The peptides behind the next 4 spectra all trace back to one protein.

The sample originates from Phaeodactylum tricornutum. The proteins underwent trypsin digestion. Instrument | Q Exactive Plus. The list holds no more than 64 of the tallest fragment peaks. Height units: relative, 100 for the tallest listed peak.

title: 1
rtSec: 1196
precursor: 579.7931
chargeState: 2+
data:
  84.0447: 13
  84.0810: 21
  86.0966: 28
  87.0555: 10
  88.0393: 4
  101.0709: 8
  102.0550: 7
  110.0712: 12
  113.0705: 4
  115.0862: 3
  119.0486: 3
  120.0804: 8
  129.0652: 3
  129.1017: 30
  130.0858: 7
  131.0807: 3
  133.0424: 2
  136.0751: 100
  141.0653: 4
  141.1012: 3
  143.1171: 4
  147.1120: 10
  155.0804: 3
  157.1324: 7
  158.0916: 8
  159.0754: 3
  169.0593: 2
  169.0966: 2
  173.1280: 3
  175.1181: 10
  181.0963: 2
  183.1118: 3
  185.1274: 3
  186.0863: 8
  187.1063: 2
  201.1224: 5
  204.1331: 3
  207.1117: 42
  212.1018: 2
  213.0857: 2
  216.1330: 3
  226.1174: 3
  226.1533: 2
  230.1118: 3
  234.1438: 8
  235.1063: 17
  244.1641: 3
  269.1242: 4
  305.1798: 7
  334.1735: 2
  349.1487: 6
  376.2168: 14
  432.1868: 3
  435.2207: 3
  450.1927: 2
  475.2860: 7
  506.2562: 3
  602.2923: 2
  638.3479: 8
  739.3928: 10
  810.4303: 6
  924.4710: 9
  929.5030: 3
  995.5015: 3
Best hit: YANATYVAASK [very strong]
Ion assignments:
imm. Y	136.0751
a2	207.1117
y1-H2O	129.1017
imm. K-NH3	84.0810
b2	235.1063
y4	376.2168
y1	147.1120
imm. N	87.0555
y7	739.3928
y9	924.4710
y6	638.3479
y2	234.1438
internal-AN	186.0863
internal-AN-CO	158.0916
y3	305.1798
y1-NH3	130.0858
y5	475.2860
y8	810.4303
b3	349.1487
internal-AS-H2O	141.0653
y10	995.5015
internal-AS	159.0754
internal-ATYV	435.2207
internal-AS-CO	131.0807
y2-H2O	216.1330
internal-AAS	230.1118
internal-YVA	334.1735
internal-NATY	450.1927
internal-AAS-H2O	212.1018

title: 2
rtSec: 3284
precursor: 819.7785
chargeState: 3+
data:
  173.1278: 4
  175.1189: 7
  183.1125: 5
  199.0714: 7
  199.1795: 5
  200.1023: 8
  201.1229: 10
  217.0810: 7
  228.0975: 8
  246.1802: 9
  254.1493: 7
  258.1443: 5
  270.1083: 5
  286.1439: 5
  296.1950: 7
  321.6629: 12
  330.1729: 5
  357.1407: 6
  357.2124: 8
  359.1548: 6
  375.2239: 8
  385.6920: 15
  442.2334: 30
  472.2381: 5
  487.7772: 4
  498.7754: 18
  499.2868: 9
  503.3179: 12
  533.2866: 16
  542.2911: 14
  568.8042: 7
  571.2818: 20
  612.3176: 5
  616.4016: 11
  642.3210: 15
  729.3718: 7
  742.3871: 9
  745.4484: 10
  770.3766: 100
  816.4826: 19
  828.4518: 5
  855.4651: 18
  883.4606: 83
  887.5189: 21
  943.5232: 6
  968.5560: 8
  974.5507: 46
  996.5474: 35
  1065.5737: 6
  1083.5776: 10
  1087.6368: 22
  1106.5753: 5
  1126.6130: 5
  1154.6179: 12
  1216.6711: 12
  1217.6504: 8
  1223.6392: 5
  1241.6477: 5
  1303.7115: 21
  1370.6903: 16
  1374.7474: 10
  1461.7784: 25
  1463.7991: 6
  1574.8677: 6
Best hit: RGEVEAQIISASELSAAELKEVK [very strong]
Ion assignments:
b7	770.3766
b8	883.4606
y9	974.5507
b9	996.5474
y14	1461.7784
y10	1087.6368
y12	1303.7115
y8	887.5189
b5	571.2818
y7	816.4826
a8	855.4651
b9^2+	498.7754
b13	1370.6903
b10-H2O^2+	533.2866
b7^2+	385.6920
b6	642.3210
b10^2+	542.2911
b11	1154.6179
b6^2+	321.6629
y4	503.3179
y11	1216.6711
y5	616.4016
y6	745.4484
internal-IS	201.1229
y13	1374.7474
b10	1083.5776
y2	246.1802
b14^2+	742.3871
internal-AQ	200.1023
y3-H2O	357.2124
y3	375.2239
a9	968.5560
b11-H2O^2+	568.8042
internal-SE	217.0810
internal-SE-H2O	199.0714
y15	1574.8677
b10-H2O	1065.5737
internal-SAAE	359.1548
b12-H2O^2+	612.3176
b21^2+	1106.5753
internal-IS-H2O	183.1125
b5^2+	286.1439
b12	1241.6477
b12-H2O	1223.6392
a11	1126.6130
internal-KE	258.1443
y9^2+	487.7772
internal-IS-CO	173.1278

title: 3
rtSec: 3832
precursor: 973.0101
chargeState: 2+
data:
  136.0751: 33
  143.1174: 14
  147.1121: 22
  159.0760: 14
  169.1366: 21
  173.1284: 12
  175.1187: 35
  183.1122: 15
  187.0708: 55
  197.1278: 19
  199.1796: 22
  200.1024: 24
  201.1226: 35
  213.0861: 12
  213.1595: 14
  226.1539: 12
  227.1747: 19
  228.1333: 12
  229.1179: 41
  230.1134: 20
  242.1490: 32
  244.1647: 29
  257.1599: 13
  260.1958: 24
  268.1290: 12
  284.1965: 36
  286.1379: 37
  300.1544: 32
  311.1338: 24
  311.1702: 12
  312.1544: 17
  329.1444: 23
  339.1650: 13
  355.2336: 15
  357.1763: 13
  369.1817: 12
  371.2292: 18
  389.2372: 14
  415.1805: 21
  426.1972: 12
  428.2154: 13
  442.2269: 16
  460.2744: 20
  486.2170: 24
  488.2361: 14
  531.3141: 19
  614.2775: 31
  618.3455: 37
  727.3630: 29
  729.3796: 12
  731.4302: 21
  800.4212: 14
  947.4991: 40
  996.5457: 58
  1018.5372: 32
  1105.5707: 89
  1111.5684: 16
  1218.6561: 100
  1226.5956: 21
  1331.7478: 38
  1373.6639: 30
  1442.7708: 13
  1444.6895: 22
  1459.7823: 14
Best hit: GEVEAQIISASELSAAELK [very strong]
Ion assignments:
y12	1218.6561
y11	1105.5707
b2	187.0708
internal-EV	229.1179
y9	947.4991
y13	1331.7478
b3	286.1379
y6	618.3455
internal-IS	201.1226
internal-VEA	300.1544
internal-QI	242.1490
y10	1018.5372
b6	614.2775
b7	727.3630
b5	486.2170
y2	260.1958
internal-EAQ-H2O	311.1338
internal-AQ	200.1024
internal-EAQ	329.1444
y1	147.1121
internal-II-CO	199.1796
b4	415.1805
y7	731.4302
internal-SAA	230.1134
y4	460.2744
y5	531.3141
internal-II	227.1747
y3-H2O	371.2292
internal-EAQI	442.2269
internal-IS-H2O	183.1122
internal-QII	355.2336
y14	1459.7823
a2	159.0760
y3	389.2372
y14-NH3	1442.7708
internal-VEAQ	428.2154
b3-H2O	268.1290
internal-IS-CO	173.1284

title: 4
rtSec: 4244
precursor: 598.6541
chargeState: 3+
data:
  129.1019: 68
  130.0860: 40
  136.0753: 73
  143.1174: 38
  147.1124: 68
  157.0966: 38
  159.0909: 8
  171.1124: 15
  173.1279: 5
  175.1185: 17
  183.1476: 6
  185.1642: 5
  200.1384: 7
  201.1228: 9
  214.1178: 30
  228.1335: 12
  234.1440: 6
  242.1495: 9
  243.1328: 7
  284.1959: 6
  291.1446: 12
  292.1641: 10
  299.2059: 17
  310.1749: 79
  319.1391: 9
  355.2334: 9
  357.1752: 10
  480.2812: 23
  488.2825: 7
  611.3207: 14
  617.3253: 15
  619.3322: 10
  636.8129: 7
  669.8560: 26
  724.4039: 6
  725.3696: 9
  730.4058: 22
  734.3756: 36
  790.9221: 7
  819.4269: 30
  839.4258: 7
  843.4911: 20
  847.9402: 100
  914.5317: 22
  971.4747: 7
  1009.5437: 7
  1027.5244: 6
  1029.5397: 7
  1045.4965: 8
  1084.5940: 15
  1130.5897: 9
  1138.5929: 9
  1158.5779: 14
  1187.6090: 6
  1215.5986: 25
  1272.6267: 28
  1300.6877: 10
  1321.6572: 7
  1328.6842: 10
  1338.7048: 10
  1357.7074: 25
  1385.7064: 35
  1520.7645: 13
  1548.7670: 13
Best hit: VGGLETVERELMGLYK [very strong]
Ion assignments:
y15^2+	847.9402
y2	310.1749
imm. Y	136.0753
a2	129.1019
y1	147.1124
y1-NH3	130.0860
internal-GL-CO	143.1174
b2	157.0966
y12^2+	734.3756
b3	214.1178
y14^2+	819.4269
y11^2+	669.8560
y4	480.2812
internal-GL	171.1124
y5	611.3207
internal-GGL	228.1335
y2-H2O	292.1641
internal-GGLE	357.1752
y10^2+	619.3322
y11	1338.7048
y12-H2O^2+	725.3696
y9	1138.5929
internal-TV	201.1228
y13^2+	790.9221
internal-LE	243.1328
y15-NH3^2+	839.4258
y8	1009.5437
y6	724.4039
internal-TV-CO	173.1279

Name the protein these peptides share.
ATP synthase subunit O, mitochondrial (PTTT1_LOCUS46706, A0A8J9SHL9).

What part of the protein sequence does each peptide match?
YANATYVAASK (52-62), VGGLETVERELMGLYK (63-78), RGEVEAQIISASELSAAELKEVK (145-167), GEVEAQIISASELSAAELK (146-164).

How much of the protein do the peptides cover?
They cover 23% of the protein, 50 of its 220 residues.